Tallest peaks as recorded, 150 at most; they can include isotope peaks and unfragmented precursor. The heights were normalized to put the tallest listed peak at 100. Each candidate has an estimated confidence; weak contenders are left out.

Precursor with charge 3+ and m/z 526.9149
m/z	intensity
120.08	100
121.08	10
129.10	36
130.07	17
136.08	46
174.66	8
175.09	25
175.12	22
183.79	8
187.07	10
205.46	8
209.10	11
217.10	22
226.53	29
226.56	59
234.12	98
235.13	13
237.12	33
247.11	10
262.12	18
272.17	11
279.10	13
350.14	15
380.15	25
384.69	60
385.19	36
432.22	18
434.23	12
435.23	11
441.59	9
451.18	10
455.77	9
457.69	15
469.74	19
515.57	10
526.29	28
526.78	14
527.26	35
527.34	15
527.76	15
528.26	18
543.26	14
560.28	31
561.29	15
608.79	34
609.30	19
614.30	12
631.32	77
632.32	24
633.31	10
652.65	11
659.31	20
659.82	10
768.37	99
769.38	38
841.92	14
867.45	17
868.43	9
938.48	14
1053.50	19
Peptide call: NFTYDAVHAQGAER (confidence 0.99)
Mods: none
Formula: C68H99N21O23
Mass error: +0.4 ppm
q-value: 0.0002
Source protein: NAD(P)-binding domain-containing protein (FOMPIDRAFT_1133771, S8EYY6)
Residues: 132-145
Precursor neutral mass: 1577.723 Da
Residues the ladder does not order: N1-F2, G11-E13
Peak annotations: 120.08 = F immonium | 768.37 = y7 | 234.12 = a2 | 631.32 = y6 | 384.69 = y7^2 | 136.08 = Y immonium | 769.38 = y7 13C | 385.19 = y7^2 13C | 608.79 = y11^2 | 560.28 = y5 | 380.15 = int TYD | 632.32 = y6 13C | 175.12 = y1 | 659.31 = y12^2 | 469.74 = y9^2 | 1053.50 = y10 | 432.22 = y4 | 262.12 = b2 | 867.45 = y8 | 350.14 = int YDA | 561.29 = y5 13C | 938.48 = y9 | 279.10 = int YD | 235.13 = a2 13C | 434.23 = y8^2 | 614.30 = y6-17 | 209.10 = int HA | 121.08 = F immonium 13C | 187.07 = int DA | 659.82 = y12^2 13C | 451.18 = int TYDA

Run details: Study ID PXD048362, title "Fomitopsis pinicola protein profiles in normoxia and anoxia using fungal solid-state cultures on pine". This sample is of Fomitopsis pinicola origin. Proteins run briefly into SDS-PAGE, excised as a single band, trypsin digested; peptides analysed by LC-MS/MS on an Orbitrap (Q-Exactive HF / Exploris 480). The sample was digested using trypsin. The mass spectrometer used for acquisition was Orbitrap Exploris 480.